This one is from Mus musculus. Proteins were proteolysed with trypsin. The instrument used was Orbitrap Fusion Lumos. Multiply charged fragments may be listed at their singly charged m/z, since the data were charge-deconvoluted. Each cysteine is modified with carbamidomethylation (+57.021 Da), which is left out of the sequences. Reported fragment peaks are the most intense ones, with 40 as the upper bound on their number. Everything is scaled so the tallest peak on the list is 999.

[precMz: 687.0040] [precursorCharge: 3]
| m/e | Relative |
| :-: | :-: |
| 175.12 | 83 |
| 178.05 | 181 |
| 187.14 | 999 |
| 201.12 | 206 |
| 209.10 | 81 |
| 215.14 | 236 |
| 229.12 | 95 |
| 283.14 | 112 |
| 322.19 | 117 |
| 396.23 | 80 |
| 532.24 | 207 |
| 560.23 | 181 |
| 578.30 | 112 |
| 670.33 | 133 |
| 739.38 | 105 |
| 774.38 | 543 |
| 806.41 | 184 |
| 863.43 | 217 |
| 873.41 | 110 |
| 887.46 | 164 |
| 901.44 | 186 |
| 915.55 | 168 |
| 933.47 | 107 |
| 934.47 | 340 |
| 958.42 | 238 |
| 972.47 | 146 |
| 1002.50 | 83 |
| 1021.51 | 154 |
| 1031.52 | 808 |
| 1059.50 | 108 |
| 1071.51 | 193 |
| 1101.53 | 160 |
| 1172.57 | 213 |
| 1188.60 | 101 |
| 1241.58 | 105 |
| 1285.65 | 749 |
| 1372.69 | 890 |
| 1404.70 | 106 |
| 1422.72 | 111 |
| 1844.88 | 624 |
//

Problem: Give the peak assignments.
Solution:
ion	m/z
a2	187.14
b2	215.14
int VCYH	560.23
y6	774.38
y14^2	873.41
y7	887.46
y8	1002.50
y10	1188.60
y11	1285.65
y12-H2O	1404.70
y12	1422.72
y15	1844.88

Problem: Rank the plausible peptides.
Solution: {"TIVCYHPSVDIPYEHTK": "confident"}

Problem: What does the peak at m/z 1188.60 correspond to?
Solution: The m/z 1188.60 peak is y10, meaning the last 10 residues (SVDIPYEHTK), charge 1+.

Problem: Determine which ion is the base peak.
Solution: You are looking at a2 at m/z 187.14, which corresponds to the first 2 residues (TI), charge 1+, minus CO.

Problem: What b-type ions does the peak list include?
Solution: b2.

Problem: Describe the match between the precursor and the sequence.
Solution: Theoretical m/z 687.0033; mass error +1.0 ppm.